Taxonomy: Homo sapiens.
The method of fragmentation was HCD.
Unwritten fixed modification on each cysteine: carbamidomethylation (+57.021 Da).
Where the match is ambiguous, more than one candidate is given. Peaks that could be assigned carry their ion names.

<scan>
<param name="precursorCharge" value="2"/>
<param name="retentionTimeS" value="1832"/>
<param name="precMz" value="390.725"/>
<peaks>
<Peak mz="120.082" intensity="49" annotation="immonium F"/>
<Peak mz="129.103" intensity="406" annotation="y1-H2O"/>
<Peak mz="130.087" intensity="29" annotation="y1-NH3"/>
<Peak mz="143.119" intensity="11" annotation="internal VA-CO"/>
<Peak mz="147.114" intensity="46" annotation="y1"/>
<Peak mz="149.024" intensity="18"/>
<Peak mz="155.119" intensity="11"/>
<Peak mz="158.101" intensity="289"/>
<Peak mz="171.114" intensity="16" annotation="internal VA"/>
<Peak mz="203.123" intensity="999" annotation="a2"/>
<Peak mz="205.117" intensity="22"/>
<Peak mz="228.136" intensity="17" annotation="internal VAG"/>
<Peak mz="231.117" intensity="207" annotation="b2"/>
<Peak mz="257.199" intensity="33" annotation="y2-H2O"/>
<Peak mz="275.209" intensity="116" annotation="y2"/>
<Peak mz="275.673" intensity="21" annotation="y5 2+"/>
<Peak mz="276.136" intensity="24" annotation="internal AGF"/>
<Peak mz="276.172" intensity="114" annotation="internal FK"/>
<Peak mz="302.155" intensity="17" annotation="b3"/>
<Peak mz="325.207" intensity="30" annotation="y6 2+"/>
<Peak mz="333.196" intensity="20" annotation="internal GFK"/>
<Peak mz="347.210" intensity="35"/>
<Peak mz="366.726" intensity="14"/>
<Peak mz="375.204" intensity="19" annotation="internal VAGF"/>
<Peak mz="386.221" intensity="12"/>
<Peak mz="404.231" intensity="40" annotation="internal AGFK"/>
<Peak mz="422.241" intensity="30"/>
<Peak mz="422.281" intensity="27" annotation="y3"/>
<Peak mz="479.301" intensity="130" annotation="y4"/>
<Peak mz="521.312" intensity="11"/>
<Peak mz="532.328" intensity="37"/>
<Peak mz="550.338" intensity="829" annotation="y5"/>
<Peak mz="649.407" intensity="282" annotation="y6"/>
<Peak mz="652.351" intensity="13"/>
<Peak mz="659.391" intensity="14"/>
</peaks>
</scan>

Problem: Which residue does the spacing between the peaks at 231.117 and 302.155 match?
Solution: Observed 71.038, residue mass 71.037, matched to alanine (A).

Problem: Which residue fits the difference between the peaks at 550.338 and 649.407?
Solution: The observed gap, 99.069, agrees with the residue mass of valine (V), 99.068.

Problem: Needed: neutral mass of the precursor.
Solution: From (m/z − 1.00728) × 2 we get 779.435 Da.

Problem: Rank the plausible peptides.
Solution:
1. MVAGFKK 0.99

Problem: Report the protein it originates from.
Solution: Heterogeneous nuclear ribonucleoprotein U (HNRNPU, Q00839), residues 538 to 544.